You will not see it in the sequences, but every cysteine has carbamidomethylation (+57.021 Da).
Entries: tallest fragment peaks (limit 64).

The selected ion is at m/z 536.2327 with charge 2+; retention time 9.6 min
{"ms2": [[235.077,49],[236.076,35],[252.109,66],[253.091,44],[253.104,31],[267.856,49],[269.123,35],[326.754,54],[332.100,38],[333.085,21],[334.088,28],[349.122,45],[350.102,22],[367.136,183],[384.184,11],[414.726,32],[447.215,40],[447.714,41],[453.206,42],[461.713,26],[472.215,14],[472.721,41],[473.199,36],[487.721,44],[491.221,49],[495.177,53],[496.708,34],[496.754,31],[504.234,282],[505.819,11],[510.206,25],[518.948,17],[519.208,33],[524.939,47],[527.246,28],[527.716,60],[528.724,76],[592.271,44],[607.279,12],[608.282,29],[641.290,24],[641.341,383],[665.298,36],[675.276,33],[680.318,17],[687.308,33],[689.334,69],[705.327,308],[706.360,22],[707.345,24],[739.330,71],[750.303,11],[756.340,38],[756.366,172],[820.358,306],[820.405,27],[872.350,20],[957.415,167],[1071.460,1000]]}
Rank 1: NHDPTQGM[+15.9949]R (confidence 0.99)
Matched intensity: 54%; Bonds covered: 5 of 8; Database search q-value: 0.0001; Taxon: Caulobacter vibrioides; Order taken from the database: T5-G7, M8-R9
What each peak is: [(252.109, "b2"), (349.122, "b3-H2O"), (367.136, "b3"), (384.184, "internal-PTQG"), (504.234, "precursor-CH4SO 2+"), (527.716, "precursor-NH3 2+"), (608.282, "y5"), (675.276, "b6-H2O"), (705.327, "y6"), (750.303, "b7"), (820.358, "y7"), (957.415, "y8"), (1071.460, "precursor")]

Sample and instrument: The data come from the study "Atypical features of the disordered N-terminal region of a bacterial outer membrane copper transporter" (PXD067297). Species sampled: Caulobacter vibrioides NA1000. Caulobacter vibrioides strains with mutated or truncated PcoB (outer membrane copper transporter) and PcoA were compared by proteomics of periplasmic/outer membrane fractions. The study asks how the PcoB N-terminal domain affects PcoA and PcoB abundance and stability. Conditions of this sample: strain: NA1000; medium: PYE. Proteins were digested with trypsin. Measured on timsTOF Pro.